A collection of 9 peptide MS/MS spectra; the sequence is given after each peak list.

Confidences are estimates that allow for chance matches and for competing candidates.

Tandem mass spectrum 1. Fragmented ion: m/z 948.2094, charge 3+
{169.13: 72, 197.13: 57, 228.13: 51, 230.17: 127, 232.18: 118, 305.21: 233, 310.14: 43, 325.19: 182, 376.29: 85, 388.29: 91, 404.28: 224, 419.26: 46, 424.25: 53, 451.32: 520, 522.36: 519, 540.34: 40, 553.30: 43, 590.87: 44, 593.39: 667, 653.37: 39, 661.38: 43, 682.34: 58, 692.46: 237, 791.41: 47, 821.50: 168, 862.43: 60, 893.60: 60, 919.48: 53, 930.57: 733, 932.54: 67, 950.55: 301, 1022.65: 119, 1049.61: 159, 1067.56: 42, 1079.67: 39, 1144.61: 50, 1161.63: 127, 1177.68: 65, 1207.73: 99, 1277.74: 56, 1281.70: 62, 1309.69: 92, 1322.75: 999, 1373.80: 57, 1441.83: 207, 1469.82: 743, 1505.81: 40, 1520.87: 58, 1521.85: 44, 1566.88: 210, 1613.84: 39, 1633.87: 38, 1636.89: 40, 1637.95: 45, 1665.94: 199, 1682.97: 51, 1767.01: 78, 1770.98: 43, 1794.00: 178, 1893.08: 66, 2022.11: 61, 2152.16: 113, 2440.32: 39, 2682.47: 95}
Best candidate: (tmtpro)-VGK(tmtpro)EGQDFPVQVEEVAAK(tmtpro)
Assignment confidence: 99%
Formula: C109[13C]21H211N25[15N]6O38; Calculated mass: 2841.6058 Da; Mass error: +0.2 ppm; Bond coverage: 16 of 17; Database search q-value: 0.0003
Fragment matches: 169.13: int. PV-CO, 197.13: int. PV, 228.13: int. VQ, 305.21: intact tag, 325.19: int. PVQ, 376.29: a1, 404.28: b1, 424.25: int. PVQV, 451.32: y1, 522.36: y2, 540.34: b5(2+), 553.30: int. PVQVE, 593.39: y3, 653.37: b7-NH3(2+), 682.34: int. PVQVEE, 692.46: y4, 821.50: y5, 893.60: b3, 932.54: y6-H2O, 950.55: y6, 1022.65: b4, 1049.61: y7, 1067.56: b14-NH3(2+), 1079.67: b5, 1177.68: y8, 1207.73: b6, 1322.75: b7, 1373.80: y10, 1441.83: a8, 1469.82: b8, 1520.87: y11, 1566.88: b9, 1637.95: a10, 1665.94: b10, 1794.00: b11, 1893.08: b12, 2022.11: b13

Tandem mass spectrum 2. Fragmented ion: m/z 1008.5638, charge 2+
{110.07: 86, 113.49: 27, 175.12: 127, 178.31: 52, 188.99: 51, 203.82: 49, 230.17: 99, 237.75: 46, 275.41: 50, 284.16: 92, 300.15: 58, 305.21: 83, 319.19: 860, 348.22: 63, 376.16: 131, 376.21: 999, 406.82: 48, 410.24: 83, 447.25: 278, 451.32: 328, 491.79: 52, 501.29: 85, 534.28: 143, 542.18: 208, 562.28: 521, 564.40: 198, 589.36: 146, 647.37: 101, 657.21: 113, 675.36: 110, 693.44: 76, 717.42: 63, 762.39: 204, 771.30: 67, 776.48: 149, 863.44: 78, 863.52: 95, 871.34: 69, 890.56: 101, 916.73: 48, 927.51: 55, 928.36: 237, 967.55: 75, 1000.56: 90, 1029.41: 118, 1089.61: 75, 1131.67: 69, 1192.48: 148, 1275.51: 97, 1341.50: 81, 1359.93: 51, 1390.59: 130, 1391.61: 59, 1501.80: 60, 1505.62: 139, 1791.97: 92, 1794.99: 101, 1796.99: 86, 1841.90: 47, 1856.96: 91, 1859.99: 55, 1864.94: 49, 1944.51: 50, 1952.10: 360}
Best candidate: (tmtpro)-NDLDTLLSM(ox)EIK(tmtpro)
Assignment confidence: 90%
Formula: C75[13C]14H152N16[15N]4O29S; Calculated mass: 2015.1106 Da; Mass error: +1.2 ppm; Bond coverage: 8 of 11; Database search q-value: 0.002
Fragment matches: 305.21: intact tag, 451.32: y1, 534.28: b2, 564.40: y2, 647.37: b3, 693.44: y3, 762.39: b4, 776.48: y4-CH4SO, 863.44: b5, 927.51: y5, 1089.61: b7, 1501.80: b11-CH4SO

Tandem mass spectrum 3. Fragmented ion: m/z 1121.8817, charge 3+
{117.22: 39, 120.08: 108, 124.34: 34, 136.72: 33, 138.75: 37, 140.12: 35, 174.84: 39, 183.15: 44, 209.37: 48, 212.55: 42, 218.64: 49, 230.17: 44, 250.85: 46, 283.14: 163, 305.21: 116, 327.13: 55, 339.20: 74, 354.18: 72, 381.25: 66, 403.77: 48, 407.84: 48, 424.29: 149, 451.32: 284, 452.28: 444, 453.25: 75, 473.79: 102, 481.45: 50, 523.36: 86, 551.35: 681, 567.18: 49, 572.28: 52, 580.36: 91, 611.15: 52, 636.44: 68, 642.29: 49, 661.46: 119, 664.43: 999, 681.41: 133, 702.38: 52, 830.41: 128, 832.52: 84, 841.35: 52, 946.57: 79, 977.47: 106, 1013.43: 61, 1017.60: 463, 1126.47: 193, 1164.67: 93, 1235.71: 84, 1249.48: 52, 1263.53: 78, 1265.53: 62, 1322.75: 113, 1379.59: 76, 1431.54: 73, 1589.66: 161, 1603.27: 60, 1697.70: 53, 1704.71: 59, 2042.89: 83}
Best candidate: [+304.2071]-FVLPANAFASPLQNPDNHC[+45.9877]FC[+45.9877]TEK[+304.2071]
Assignment confidence: 90%
Fragment matches: 120.08: immonium F, 283.14: int. PAN, 305.21: intact tag, 327.13: int. NPD, 339.20: int. PLQ, 354.18: int. PANA, 381.25: int. VLPA, 424.29: a1, 451.32: y1, 452.28: b1, 453.25: int. PLQN, 523.36: a2, 551.35: b2, 572.28: int. PANAFA, 580.36: y2, 636.44: a3, 664.43: b3, 681.41: y3, 830.41: y4, 832.52: b5, 946.57: b6, 977.47: y5, 1017.60: b7, 1126.47: y6, 1164.67: b8, 1235.71: b9, 1263.53: y7, 1322.75: b10, 1589.66: y10

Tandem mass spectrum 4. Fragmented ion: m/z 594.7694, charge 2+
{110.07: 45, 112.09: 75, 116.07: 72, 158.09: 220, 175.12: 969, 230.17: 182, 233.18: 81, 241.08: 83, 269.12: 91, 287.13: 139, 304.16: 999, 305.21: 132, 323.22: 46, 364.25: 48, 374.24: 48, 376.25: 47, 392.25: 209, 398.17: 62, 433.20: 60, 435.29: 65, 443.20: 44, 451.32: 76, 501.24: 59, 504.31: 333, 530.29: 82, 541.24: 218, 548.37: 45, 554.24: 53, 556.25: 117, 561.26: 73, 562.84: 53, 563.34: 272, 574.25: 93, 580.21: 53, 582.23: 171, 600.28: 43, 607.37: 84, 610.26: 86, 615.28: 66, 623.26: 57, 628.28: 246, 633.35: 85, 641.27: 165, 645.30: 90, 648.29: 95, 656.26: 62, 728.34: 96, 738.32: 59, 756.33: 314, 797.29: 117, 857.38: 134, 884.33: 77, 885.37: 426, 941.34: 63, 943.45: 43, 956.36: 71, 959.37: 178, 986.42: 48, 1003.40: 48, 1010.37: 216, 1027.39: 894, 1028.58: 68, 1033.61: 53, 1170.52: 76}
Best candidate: [+304.2071]-SC[+45.9877]SQEER
Assignment confidence: 90%
Fragment matches: 112.09: immonium R-NH3, 158.09: y1-NH3, 175.12: y1, 287.13: y2-NH3, 304.16: y2, 305.21: intact tag, 364.25: a1, 392.25: b1, 433.20: y3, 541.24: b2, 561.26: y4, 600.28: a3, 610.26: b3-H2O, 628.28: b3, 648.29: y5, 728.34: a4, 738.32: b4-H2O, 756.33: b4, 797.29: y6, 857.38: a5, 885.37: b5

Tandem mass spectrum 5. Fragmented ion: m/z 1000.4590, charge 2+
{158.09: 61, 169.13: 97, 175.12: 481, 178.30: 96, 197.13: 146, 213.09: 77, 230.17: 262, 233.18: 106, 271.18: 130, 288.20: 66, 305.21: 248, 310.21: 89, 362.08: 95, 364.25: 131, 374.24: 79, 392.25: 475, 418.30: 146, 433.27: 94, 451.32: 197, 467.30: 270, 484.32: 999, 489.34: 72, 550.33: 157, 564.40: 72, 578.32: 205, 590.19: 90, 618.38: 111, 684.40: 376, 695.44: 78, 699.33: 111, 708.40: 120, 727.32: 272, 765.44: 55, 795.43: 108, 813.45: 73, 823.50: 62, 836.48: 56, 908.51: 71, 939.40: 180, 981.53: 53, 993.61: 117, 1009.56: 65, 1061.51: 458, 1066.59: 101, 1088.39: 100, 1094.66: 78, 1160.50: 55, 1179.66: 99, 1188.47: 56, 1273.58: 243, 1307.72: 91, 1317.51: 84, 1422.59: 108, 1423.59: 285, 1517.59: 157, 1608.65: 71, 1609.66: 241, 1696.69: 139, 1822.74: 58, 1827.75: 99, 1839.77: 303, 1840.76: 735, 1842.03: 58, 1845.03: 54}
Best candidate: [+304.2071]-SWC[+45.9877]PDC[+45.9877]VEAEPVIR
Assignment confidence: 90%
Fragment matches: 158.09: y1-NH3, 169.13: int. PV-CO, 175.12: y1, 197.13: int. PV, 213.09: int. PD, 271.18: y2-NH3, 288.20: y2, 305.21: intact tag, 310.21: int. PVI, 362.08: int. C[+45.9877]PD, 364.25: a1, 392.25: b1, 467.30: y4-NH3, 484.32: y4, 550.33: a2, 578.32: b2, 590.19: int. PDC[+45.9877]VE, 684.40: y6, 699.33: a3, 727.32: b3, 795.43: y7-H2O, 813.45: y7, 939.40: b5, 1061.51: y9, 1088.39: b6, 1273.58: y11, 1422.59: y12, 1608.65: y13

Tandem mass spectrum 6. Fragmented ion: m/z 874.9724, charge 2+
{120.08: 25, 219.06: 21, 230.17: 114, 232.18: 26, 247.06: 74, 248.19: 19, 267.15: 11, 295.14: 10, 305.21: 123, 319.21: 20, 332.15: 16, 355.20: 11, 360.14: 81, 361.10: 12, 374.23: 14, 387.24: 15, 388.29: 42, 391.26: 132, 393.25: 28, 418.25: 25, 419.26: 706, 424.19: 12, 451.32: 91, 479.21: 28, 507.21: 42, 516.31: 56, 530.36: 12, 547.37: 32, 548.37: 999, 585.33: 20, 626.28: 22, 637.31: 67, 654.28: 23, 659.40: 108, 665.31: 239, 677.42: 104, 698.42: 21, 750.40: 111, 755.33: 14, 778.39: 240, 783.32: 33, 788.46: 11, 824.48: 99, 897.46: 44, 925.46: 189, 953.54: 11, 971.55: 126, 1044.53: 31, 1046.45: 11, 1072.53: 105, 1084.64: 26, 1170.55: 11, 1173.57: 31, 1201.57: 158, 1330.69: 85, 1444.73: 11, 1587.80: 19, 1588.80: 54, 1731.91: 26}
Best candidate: [+304.2071]-NPC[+45.9877]IFFEPK[+304.2071]
Assignment confidence: 90%
Fragment matches: 120.08: immonium F, 219.06: int. PC[+45.9877]-CO, 247.06: int. PC[+45.9877], 267.15: int. FF-CO, 295.14: int. FF, 305.21: intact tag, 360.14: int. PC[+45.9877]I, 391.26: a1, 419.26: b1, 424.19: int. FFE, 451.32: y1, 507.21: int. PC[+45.9877]IF, 516.31: b2, 530.36: y2-H2O, 548.37: y2, 637.31: a3, 654.28: int. PC[+45.9877]IFF, 659.40: y3-H2O, 665.31: b3, 677.42: y3, 750.40: a4, 778.39: b4, 783.32: int. PC[+45.9877]IFFE, 824.48: y4, 897.46: a5, 925.46: b5, 953.54: y5-H2O, 971.55: y5, 1044.53: a6, 1072.53: b6, 1084.64: y6, 1173.57: a7, 1201.57: b7, 1330.69: y8

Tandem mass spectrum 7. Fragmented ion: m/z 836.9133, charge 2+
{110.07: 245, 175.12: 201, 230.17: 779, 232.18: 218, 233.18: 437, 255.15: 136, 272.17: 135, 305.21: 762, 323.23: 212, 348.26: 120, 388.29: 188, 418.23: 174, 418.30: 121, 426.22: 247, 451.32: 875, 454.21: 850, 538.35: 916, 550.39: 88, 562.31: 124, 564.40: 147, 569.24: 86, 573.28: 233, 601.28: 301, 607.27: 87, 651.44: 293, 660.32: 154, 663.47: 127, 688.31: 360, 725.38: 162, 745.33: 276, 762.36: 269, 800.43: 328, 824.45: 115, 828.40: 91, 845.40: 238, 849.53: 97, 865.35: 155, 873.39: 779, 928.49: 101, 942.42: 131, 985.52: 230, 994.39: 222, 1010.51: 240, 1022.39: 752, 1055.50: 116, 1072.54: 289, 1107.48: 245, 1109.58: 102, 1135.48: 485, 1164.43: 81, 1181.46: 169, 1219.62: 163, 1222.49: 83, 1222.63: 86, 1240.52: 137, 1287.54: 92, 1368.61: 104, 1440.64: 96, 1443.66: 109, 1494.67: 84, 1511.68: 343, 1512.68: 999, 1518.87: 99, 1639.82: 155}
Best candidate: [+304.2071]-C[+45.9877]FSGQC[+45.9877]ISK[+304.2071]
Assignment confidence: 90%
Fragment matches: 305.21: intact tag, 426.22: a1, 451.32: y1, 454.21: b1, 538.35: y2, 573.28: a2, 601.28: b2, 651.44: y3, 660.32: a3, 688.31: b3, 745.33: b4, 800.43: y4, 828.40: p-NH3(2+), 845.40: a5, 873.39: b5, 928.49: y5, 985.52: y6, 994.39: a6, 1022.39: b6, 1072.54: y7, 1107.48: a7, 1135.48: b7, 1219.62: y8

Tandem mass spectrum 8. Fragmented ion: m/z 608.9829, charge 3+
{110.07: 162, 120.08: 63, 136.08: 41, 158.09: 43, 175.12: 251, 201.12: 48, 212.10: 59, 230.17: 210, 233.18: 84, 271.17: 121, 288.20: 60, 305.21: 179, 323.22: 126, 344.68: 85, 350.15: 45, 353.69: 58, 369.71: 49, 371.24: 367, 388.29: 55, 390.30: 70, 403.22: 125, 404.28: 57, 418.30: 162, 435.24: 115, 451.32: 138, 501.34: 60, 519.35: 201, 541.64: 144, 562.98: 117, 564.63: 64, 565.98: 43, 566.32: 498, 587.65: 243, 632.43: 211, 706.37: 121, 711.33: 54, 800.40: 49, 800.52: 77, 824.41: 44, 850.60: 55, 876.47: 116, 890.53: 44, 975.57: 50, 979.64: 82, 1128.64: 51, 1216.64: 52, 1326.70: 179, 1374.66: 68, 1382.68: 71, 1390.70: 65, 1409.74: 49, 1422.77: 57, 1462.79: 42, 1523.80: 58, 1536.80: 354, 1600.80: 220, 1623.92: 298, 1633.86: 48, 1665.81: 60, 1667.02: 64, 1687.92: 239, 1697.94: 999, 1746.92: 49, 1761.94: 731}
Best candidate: [+304.2071]-LK[+304.2071]EC[+45.9877]M[+15.9949]DM[+15.9949]LR
Assignment confidence: 90%
Fragment matches: 158.09: y1-NH3, 175.12: y1, 271.17: y2-NH3, 288.20: y2, 305.21: intact tag, 371.24: y3-CH4SO, 390.30: a1, 418.30: b1, 435.24: y3, 587.65: p-CH4SO(3+), 850.60: b2, 979.64: b3, 1128.64: b4, 1326.70: b6-CH4SO, 1390.70: b6

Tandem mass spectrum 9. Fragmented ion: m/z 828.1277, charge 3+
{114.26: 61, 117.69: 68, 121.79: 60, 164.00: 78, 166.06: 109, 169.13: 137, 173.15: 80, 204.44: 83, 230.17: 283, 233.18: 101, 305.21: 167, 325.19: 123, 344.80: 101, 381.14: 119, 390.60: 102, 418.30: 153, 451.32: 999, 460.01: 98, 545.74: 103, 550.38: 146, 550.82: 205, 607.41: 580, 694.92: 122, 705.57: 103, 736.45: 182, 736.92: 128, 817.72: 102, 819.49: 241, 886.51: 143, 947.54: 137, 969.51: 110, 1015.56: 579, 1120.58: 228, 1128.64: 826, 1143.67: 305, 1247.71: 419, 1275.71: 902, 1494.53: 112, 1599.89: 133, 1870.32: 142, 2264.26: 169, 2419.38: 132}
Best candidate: [+304.2071]-C[+45.9877]K[+304.2071]ELFPVQM[+15.9949]EGVK[+304.2071]
Assignment confidence: 90%
Fragment matches: 305.21: intact tag, 325.19: int. PVQ, 451.32: y1, 550.38: y2, 607.41: y3, 736.45: y4, 819.49: y5-CH4SO, 886.51: b2, 1015.56: b3, 1128.64: b4, 1143.67: y8-CH4SO, 1247.71: a5, 1275.71: b5, 1599.89: b8

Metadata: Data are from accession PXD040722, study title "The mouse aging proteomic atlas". Source organism: Mus musculus. Digestion: trypsin. Instrument used: Orbitrap Fusion Lumos.